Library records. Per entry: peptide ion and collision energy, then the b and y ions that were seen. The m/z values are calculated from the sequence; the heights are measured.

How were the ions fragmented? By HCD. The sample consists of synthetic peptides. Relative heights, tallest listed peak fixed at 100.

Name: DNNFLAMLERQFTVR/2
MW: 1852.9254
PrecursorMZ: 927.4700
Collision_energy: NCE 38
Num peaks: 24
175.119 79 y1
230.077 87 b2
274.187 10 y2
344.120 71 b3
491.188 43 b4
522.303 11 y4
524.799 4 y8(2+)
590.319 6 y9(2+)
604.273 7 b5
625.837 9 y10(2+)
650.362 17 y5
675.310 5 b6
682.379 10 y11(2+)
755.914 9 y12(2+)
806.463 8 y6
812.935 9 y13(2+)
869.956 100 y14(2+)
935.506 1 y7
1179.630 5 y9
1204.578 4 b10
1250.667 7 y10
1363.751 4 y11
1479.705 1 b12
1679.821 2 b14

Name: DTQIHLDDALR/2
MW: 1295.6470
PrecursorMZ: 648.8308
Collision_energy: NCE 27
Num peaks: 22
175.119 11 y1
217.082 7 b2
288.203 2 y2
345.140 40 b3
359.240 25 y3
420.222 39 y7(2+)
458.225 13 b4
474.267 15 y4
476.764 19 y8(2+)
540.793 15 y9(2+)
589.294 29 y5
591.317 38 y10(2+)
595.283 19 b5
702.378 48 y6
708.367 10 b6
823.394 6 b7
839.437 100 y7
938.421 12 b8
952.521 27 y8
1009.458 4 b9
1080.580 5 y9
1122.543 3 b10

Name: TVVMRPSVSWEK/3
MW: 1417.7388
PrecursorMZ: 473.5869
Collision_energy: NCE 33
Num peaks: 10
147.113 35 y1
201.123 48 b2
276.155 10 y2
462.235 3 y3
494.764 1 y8(2+)
549.267 6 y4
560.284 22 y9(2+)
609.819 100 y10(2+)
659.353 10 y11(2+)
832.420 8 y7

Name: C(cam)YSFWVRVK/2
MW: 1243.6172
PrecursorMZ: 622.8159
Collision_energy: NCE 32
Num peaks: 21
147.113 7 y1
246.181 4 y2
324.101 33 b2
344.219 1 y5(2+)
402.282 19 y3
411.133 29 b3
417.753 3 y6(2+)
461.269 4 y7(2+)
500.229 3 b7(2+)
501.351 24 y4
542.801 5 y8(2+)
549.763 1 b8(2+)
558.202 1 b4
687.430 44 y5
744.281 1 b5
834.498 32 y6
843.349 1 b6
921.531 100 y7
999.451 5 b7
1084.594 10 y8
1098.519 2 b8

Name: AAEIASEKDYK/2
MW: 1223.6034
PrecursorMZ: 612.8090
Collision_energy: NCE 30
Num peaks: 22
143.081 52 b2
147.113 15 y1
272.124 85 b3
310.176 89 y2
385.208 16 b4
420.709 3 y7(2+)
425.203 9 y3
456.245 6 b5
477.251 15 y8(2+)
541.772 22 y9(2+)
543.277 1 b6
553.298 10 y4
577.290 18 y10(2+)
672.320 1 b7
682.341 10 y5
769.373 49 y6
840.410 100 y7
915.442 54 b9
953.494 45 y8
1078.505 5 b10
1082.536 20 y9
1153.573 1 y10